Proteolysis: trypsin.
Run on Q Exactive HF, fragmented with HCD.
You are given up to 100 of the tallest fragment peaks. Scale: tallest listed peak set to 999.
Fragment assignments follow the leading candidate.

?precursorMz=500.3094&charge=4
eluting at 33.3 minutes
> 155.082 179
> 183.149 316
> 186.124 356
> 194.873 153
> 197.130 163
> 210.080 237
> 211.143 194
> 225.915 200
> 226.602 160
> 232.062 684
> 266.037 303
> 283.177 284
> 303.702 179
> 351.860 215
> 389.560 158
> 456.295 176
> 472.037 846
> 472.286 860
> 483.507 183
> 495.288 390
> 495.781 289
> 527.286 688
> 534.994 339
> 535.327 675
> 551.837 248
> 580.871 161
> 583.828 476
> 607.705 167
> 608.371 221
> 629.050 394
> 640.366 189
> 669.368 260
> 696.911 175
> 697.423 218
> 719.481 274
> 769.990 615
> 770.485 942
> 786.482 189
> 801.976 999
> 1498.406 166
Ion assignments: [(527.286, "y8++"), (351.860, "y8+++"), (583.828, "y9++"), (389.560, "y9+++"), (640.366, "y10++"), (696.911, "y11++"), (801.976, "y13++"), (534.994, "y13+++"), (629.050, "y16+++"), (472.037, "y16++++"), (211.143, "b2"), (303.702, "b6++"), (719.481, "b7"), (495.288, "y8-CH4SO++"), (608.371, "y10-CH4SO++"), (183.149, "a2"), (283.177, "int. PGK"), (472.286, "y16++++ M+1")]
Hits:
  LPGKPLLLIHDRPM[+15.9949]ILR (prob. 90%)
Explained intensity: 52% | Backbone bonds with an ion: 7 of 16 | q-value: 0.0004 | Measured neutral mass: 1997.208 Da